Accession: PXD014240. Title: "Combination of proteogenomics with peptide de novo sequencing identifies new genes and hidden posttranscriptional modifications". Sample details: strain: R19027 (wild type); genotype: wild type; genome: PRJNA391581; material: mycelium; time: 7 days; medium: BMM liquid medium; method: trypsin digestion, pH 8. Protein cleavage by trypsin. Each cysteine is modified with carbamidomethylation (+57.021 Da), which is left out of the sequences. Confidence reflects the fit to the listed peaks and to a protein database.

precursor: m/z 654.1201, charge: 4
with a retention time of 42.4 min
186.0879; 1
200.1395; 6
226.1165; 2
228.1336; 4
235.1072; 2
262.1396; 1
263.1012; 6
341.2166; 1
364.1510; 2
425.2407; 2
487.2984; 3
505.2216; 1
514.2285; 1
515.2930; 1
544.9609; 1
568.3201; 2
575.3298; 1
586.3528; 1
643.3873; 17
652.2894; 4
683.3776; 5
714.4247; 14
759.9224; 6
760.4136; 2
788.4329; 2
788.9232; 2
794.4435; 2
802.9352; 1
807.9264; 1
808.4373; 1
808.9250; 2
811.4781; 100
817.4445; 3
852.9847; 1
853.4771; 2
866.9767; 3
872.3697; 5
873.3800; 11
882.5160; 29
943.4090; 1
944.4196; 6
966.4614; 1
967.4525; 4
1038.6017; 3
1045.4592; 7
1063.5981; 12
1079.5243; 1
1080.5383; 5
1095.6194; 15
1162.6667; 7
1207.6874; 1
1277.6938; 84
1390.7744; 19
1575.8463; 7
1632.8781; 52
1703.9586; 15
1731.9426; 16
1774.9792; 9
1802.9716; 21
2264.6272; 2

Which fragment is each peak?
487.30  y4
643.39  y6
714.42  y7
811.48  y8
882.52  y9
1038.60  y11
1095.62  y12
1063.60  b10
1162.67  b11
1277.69  b12
1390.77  b13
759.92  b14^2
1575.85  b15
788.43  b15^2
1632.88  b16
544.96  b16^3
1731.94  b17
1802.97  b18
794.44  y8-NH3
808.44  b16-NH3^2
1703.96  a17
1774.98  a18
186.09  int. QG
226.12  int. GAP
228.13  int. VGA
425.24  int. PLVD
568.32  int. PAGVSR

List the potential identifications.
ERRPSVGAPLVDIQGGVAPAGVSRPK [secure, 99%]
Further peaks fit a co-eluting peptide: FDTAGYFGGEDK (2+, m/z 653.78): y2 262.14, b2 263.10, b3 364.15, y5 505.22, y6 652.29, y9 943.41